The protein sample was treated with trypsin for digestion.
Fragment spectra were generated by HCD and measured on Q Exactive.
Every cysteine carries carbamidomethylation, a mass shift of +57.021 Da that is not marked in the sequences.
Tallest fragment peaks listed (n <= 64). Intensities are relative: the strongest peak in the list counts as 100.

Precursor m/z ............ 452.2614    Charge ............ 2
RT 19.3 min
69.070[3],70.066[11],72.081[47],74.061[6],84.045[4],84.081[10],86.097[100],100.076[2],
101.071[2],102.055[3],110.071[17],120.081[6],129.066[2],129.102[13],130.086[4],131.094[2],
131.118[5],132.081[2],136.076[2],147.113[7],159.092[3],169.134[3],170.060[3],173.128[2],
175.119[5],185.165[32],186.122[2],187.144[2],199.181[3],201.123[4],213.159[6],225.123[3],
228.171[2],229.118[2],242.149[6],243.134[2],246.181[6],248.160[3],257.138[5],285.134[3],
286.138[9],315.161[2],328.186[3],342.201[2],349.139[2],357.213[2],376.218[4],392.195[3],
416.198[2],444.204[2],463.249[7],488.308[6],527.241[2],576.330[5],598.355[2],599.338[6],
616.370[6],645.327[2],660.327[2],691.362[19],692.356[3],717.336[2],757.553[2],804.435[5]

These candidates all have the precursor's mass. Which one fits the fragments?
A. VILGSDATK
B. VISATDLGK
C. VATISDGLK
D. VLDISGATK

D: VLDISGATK. How many b and y ions match? 5 for A, 4 for B, 2 for C and 9 for D.

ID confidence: 99%
Annotation:
V immonium 72.08
T immonium 74.06
K-NH3 immonium 84.08
L/I immonium 86.10
internal GA-CO 101.07
internal GA 129.07
y1-H2O 129.10
y1-NH3 130.09
y1 147.11
internal IS-CO 173.13
a2 185.17
internal IS 201.12
b2 213.16
internal LD 229.12
y2 248.16
b3 328.19
internal LDI 342.20
y4 376.22
y5 463.25
y6 576.33
y7 691.36
y8 804.44